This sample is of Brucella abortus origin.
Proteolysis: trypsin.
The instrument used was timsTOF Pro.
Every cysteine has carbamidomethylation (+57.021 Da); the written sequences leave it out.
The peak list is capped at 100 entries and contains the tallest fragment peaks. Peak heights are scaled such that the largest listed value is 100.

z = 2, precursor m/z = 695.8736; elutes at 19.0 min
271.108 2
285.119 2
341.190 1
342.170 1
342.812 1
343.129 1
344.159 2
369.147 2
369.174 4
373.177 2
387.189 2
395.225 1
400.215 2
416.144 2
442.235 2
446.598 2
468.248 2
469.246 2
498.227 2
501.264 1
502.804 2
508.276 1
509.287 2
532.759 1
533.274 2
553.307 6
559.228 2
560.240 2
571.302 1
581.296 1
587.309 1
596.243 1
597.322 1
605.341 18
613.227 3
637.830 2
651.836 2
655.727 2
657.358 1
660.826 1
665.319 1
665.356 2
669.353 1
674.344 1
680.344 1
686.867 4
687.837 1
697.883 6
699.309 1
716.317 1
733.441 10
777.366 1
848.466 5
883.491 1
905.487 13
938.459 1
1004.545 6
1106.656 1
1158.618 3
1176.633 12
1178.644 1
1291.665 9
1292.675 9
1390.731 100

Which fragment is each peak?
y5 605.341; y6 +K 733.441; y7 +D 848.466; y8 +G 905.487; y9 +V 1004.545; y10²⁺ +T 553.307; y11 +A 1176.633; y12 +D 1291.665; b4 387.189; b9²⁺ 442.235; y11-H2O 1158.618; y12-NH3²⁺ 637.830; b4-H2O 369.174; b5-H2O 468.248; precursor-H2O²⁺ 686.867; precursor 1390.731; y12+i 1292.675

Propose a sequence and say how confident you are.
{"VDATVGDKPGYIR": "confident, 99%"}

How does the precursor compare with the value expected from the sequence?
The m/z should be 695.8699 in theory, so the error is +5.3 ppm.

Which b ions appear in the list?
b4 and b9.

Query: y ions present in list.
y5, y6, y7, y8, y9, y10, y11 and y12.